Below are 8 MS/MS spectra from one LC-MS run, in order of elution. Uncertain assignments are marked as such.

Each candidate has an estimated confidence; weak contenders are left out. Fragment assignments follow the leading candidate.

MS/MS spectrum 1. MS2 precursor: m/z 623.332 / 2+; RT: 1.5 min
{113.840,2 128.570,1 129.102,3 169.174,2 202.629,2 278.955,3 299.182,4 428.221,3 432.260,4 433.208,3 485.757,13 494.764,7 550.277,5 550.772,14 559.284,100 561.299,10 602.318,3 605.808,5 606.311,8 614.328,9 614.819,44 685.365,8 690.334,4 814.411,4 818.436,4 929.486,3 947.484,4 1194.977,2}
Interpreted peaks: y3 432.26, y4 561.30, y5 690.33, y6 818.44, y7 947.48, b3 299.18, b4 428.22, b6 685.37, b7 814.41, b8++ 485.76, b9++ 550.28, y1-H2O 129.10, y7-H2O 929.49, prec-H2O++ 614.33, prec-NH3++ 614.82
Peptide candidates: {"AAREKEEREK": "99%"}
Share of listed intensity explained: 44%; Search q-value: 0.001; Source protein: Bromodomain-containing protein 4 (BRD4, O60885)

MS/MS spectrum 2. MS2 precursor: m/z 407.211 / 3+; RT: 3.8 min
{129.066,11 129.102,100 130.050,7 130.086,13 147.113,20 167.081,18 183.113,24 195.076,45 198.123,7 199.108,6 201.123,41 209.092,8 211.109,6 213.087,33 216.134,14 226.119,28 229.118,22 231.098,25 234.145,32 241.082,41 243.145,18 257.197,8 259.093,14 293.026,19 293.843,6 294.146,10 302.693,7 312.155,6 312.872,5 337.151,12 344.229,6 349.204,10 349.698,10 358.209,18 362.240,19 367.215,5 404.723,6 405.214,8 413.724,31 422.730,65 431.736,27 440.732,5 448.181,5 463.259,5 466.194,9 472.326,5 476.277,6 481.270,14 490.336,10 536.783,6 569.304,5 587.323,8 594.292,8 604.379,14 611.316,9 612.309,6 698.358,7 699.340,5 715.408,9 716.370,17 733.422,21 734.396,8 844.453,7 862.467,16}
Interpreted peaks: y1 147.11, y2 234.15, y3 362.24, y4 490.34, y5 604.38, y5++ 302.69, y6 733.42, y6++ 367.22, y7 862.47, y7++ 431.74, y8++ 481.27, b2 259.09, y1-H2O 129.10, y1-NH3 130.09, y2-H2O 216.13, y3-H2O 344.23, y4-H2O 472.33, y6-H2O 715.41, y6-H2O++ 358.21, y7-H2O 844.45, y7-H2O++ 422.73, y9-H2O++ 536.78, b2-H2O 241.08, a2 231.10, internal EV-CO 201.12, internal EV-H2O 211.11, internal EV 229.12, internal NK 243.15, internal KK 257.20
Peptide candidates: {"EEVEENKKSK": "99%"}
Share of listed intensity explained: 60%; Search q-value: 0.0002; Source protein: Bromodomain-containing protein 4 (BRD4, O60885)

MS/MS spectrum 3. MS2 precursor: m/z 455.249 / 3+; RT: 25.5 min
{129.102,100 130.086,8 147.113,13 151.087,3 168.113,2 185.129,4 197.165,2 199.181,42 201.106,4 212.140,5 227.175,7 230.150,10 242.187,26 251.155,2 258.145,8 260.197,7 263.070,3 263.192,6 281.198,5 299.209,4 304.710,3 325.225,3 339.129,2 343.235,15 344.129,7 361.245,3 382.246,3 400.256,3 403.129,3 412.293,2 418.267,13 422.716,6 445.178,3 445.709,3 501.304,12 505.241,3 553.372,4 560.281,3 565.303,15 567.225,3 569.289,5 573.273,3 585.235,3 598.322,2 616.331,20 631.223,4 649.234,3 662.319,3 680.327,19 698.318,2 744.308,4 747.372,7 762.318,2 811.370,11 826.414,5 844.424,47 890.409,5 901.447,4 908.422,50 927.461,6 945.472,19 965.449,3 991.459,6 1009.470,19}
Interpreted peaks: y1 147.11, y2 260.20, y3 361.25, y4 418.27, y5 565.30, y6 680.33, y7 811.37, y8 908.42, y9 1009.47, y9++ 505.24, y10++ 569.29, b2 227.18, b5 553.37, y1-H2O 129.10, y1-NH3 130.09, y2-H2O 242.19, y3-H2O 343.24, y4-H2O 400.26, y5-CH4SO 501.30, y6-CH4SO 616.33, y6-H2O 662.32, y7-CH4SO 747.37, y8-CH4SO 844.42, y8-H2O 890.41, y8-H2O++ 445.71, y9-CH4SO 945.47, y9-H2O 991.46, y10-H2O++ 560.28, a2 199.18, internal KT-H2O 212.14, internal KT 230.15, internal DM[Oxidation] 263.07, internal PMD 344.13, internal TPMD 445.18, internal PMDM[Oxidation]GT 649.23
Peptide candidates: {"IIKTPMDM[Oxidation]GTIK": "99%"}
Share of listed intensity explained: 83%; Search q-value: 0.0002; Source protein: Bromodomain-containing protein 4 (BRD4, O60885)

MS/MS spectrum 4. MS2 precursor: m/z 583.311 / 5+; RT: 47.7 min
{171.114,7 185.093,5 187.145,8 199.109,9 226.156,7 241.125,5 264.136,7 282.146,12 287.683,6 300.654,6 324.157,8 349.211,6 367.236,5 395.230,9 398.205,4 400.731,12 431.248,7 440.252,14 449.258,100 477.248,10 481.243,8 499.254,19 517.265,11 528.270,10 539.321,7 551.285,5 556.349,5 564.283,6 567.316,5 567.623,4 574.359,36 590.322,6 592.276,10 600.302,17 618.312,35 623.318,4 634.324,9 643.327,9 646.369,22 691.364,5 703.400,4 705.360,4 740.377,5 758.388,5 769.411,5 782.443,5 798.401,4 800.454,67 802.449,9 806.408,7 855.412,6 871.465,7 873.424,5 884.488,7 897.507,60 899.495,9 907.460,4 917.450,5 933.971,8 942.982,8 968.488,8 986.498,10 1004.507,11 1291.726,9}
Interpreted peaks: y3 349.21, y5 574.36, y5++ 287.68, y6 703.40, y7 800.45, y7++ 400.73, y8 897.51, y8++ 449.26, y12 1291.73, y12++ 646.37, y12+++ 431.25, y16++ 884.49, b5 517.27, b6 618.31, y5-H2O 556.35, y7-H2O 782.44, y8-H2O++ 440.25, b4-H2O 398.21, b5-H2O 499.25, b6-H2O 600.30, b6-H2O++ 300.65, b8-H2O 798.40, b11-H2O++ 564.28, b18-H2O++ 942.98, internal TP-CO 171.11, internal PS 185.09, internal TP 199.11, internal PK 226.16, internal PPS-H2O 264.14, internal PPS 282.15, internal EPP 324.16, internal PPSL 395.23, internal PIHE 477.25, internal PTTID 528.27
Peptide candidates: {"KADTTTPTTIDPIHEPPSLPPEPKTTK": "90%"}
Share of listed intensity explained: 73%; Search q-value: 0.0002; Source protein: Bromodomain-containing protein 4 (BRD4, O60885)

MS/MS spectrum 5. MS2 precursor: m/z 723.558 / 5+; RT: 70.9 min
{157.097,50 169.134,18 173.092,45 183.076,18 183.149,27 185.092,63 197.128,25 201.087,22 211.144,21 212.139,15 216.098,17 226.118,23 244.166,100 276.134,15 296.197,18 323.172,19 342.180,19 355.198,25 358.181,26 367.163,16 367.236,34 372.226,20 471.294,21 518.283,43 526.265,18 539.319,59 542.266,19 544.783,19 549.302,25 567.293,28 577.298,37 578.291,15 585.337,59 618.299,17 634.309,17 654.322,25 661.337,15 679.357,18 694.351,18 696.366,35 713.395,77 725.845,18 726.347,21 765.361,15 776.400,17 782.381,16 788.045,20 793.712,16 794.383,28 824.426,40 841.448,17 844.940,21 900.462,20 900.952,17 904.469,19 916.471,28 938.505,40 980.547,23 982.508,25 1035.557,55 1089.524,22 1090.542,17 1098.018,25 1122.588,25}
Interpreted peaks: y2 244.17, y3 372.23, y4 471.29, y5 585.34, y6 713.40, y7 841.45, y8 938.51, y9 1035.56, y9++ 518.28, y10 1122.59, y12++ 694.35, y15++ 844.94, y17++ 982.51, b2 201.09, b7 726.35, y3-NH3 355.20, y6-NH3 696.37, y7-NH3 824.43, y16-NH3++ 900.46, b2-H2O 183.08, b4-H2O 367.16, b6-H2O 577.30, a2 173.09, internal PS-CO 157.10, internal PL-CO 183.15, internal PS 185.09, internal PL 211.14, internal SQ 216.10, internal PQ 226.12, internal QF 276.13, internal PPQ 323.17, internal QNV 342.18, internal PQQNV 567.29, internal PLMIHS 679.36
Peptide candidates: {"EAPSPLMIHSPQM[Oxidation]SQFQSLTHQSPPQQNVQPK": "80%", "EAPSPLM[Oxidation]IHSPQMSQFQSLTHQSPPQQNVQPK": "10%"}
Source protein: Bromodomain-containing protein 4 (BRD4, O60885)

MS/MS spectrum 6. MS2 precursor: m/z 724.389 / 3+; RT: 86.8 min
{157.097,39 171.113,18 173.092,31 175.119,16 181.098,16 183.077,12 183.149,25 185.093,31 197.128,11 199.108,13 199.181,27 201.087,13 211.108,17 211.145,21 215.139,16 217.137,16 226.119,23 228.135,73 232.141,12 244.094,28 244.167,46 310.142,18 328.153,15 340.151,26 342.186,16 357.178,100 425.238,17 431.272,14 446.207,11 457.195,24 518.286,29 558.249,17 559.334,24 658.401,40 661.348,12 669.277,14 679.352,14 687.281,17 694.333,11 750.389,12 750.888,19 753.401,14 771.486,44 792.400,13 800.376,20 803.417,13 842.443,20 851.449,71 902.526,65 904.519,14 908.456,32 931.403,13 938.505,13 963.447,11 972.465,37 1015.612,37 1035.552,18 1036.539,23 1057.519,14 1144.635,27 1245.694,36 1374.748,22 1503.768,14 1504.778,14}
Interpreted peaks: y1 175.12, y2 232.14, y4 431.27, y5 559.33, y6 658.40, y7 771.49, y8 902.53, y9 1015.61, y11 1245.69, y12 1374.75, y15++ 851.45, b2 228.14, b3 357.18, y15-H2O++ 842.44, b2-NH3 211.11, b3-NH3 340.15, internal PT-CO 171.11, internal PT-H2O 181.10, internal LP-CO 183.15, internal PT 199.11, internal LP 211.15, internal NE 244.09, internal PTE-H2O 310.14, internal PTE 328.15, internal PTEE 457.20, internal PTEETE 687.28
Peptide candidates: {"INELPTEETEIMIVQAKGR": "90%"}
Share of listed intensity explained: 53%; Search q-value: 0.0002; Source protein: Bromodomain-containing protein 4 (BRD4, O60885)

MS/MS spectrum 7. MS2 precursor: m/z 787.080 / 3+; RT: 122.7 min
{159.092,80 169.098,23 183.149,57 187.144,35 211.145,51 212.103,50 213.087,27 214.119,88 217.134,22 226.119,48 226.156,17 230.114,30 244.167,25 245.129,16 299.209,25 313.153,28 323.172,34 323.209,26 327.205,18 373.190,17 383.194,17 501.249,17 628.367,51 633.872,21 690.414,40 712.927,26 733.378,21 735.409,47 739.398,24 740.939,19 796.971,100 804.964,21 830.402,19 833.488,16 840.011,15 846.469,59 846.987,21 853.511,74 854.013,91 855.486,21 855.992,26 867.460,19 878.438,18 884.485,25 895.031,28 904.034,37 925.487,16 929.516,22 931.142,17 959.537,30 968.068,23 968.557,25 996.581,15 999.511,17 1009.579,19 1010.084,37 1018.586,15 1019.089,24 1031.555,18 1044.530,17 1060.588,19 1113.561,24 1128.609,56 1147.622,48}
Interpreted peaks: y6 733.38, y7 846.47, y8 959.54, y9 1060.59, y10 1147.62, b8 884.49, b9 999.51, b10 1113.56, b8-NH3 867.46
Peptide candidates: {"ASKLQNELDNVSTLLEEAEKK": "90%"}
Share of listed intensity explained: 13%; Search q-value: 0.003; Source protein: Myosin-10 (MYH10, P35580)

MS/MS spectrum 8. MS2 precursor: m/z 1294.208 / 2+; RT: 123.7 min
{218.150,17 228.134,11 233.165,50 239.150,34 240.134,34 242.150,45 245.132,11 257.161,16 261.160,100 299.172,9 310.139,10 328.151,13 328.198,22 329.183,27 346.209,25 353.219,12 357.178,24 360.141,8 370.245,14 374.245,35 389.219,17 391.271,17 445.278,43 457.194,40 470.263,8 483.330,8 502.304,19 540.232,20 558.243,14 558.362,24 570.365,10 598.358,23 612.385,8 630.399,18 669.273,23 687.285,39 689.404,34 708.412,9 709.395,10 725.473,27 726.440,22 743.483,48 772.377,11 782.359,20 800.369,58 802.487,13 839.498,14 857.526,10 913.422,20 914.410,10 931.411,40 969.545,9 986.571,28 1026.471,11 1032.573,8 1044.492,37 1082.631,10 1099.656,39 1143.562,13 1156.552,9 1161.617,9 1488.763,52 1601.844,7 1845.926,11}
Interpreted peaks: y2 218.15, y3 346.21, y4 445.28, y5 558.36, y6 689.40, y7 802.49, y9 1032.57, y10 1161.62, y13 1488.76, y14 1601.84, b2 261.16, b3 374.25, b4 502.30, b5 630.40, b6 743.48, b7 857.53, b8 986.57, b9 1099.66, y3-H2O 328.20, y3-NH3 329.18, b5-H2O 612.39, b6-H2O 725.47, b8-NH3 969.55, b9-NH3 1082.63, a2 233.17, internal IN 228.13, internal LQ 242.15, internal IM 245.13, internal QK 257.16, internal VQA 299.17, internal PTE-H2O 310.14, internal PTE 328.15, internal INE 357.18, internal TEE 360.14, internal LQK 370.25, internal FLQ 389.22, internal PTEE 457.19, internal INEL 470.26, internal LQKI 483.33, internal PTEET 558.24, internal PTEETE 687.29
Peptide candidates: {"LFLQKINELPTEETEIMIVQAK": "99%"}
Share of listed intensity explained: 67%; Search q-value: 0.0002; Source protein: Bromodomain-containing protein 4 (BRD4, O60885)

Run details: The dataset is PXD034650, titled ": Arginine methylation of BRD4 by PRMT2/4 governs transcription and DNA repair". Taxonomy: Homo sapiens. Cleaved with trypsin. How were the spectra acquired? On Orbitrap Fusion Lumos, using HCD.